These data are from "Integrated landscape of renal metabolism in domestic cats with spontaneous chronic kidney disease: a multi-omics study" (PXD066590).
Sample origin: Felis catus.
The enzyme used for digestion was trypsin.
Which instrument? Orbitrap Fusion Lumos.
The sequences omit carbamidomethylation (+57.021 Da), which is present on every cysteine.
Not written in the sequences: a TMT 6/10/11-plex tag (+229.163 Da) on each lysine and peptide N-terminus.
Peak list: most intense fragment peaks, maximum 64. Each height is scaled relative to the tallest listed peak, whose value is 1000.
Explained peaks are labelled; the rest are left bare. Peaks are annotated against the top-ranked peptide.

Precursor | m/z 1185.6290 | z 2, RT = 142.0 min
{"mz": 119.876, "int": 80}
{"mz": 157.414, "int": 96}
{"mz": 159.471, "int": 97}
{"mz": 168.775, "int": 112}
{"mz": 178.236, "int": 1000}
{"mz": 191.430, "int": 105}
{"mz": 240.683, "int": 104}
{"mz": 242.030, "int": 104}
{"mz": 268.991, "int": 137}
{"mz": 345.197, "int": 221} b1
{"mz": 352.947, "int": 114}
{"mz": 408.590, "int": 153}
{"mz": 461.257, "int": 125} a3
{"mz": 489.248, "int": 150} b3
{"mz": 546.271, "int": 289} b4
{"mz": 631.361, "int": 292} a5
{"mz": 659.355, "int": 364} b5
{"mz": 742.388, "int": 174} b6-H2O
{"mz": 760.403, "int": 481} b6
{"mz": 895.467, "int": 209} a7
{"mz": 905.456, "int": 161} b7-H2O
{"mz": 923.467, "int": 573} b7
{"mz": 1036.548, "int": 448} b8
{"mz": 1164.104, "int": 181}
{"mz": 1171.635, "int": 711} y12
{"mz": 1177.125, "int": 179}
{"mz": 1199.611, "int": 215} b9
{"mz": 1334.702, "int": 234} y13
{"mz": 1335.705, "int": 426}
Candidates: {"DGSGLTYIYPGTSNVILGGTR": 0.90}
Mods: only the fixed ones
Formula: C102[13C]4H169N26[15N]O34
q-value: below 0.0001
Protein: D-aspartate oxidase (DDO, A0ABI7VYI5)
Residues: 250-270
Taxon: Felis catus
Neutral mass: 2369.243 Da
Order taken from the database: G2-S3, P10-R21